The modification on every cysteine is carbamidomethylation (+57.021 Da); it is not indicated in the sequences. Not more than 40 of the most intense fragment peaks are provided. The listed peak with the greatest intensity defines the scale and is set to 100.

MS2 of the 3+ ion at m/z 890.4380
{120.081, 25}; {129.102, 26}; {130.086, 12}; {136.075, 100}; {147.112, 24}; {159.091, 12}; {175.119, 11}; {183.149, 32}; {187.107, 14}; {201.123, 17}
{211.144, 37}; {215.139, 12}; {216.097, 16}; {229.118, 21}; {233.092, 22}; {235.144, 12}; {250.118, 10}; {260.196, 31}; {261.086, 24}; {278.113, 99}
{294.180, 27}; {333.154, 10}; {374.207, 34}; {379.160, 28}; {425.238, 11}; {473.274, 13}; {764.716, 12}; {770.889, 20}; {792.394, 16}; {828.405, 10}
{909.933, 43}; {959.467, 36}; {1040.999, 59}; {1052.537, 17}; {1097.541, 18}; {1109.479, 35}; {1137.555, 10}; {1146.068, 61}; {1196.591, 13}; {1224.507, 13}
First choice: unknown
Neutral mass: 2668.292 Da

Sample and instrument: Sample details: organism: microbial mat metagenome (Epsilon- and Gammaproteobacteria); material: filamentous microbial biofilm; setting: shallow-water marine gas vent, about 3 m depth; extract: total protein, Laemmli buffer and urea, in-gel trypsin digest; method: label-free nanoLC-MS/MS, C18, Q Exactive HF, data-dependent acquisition. Digestion of the proteins employed trypsin.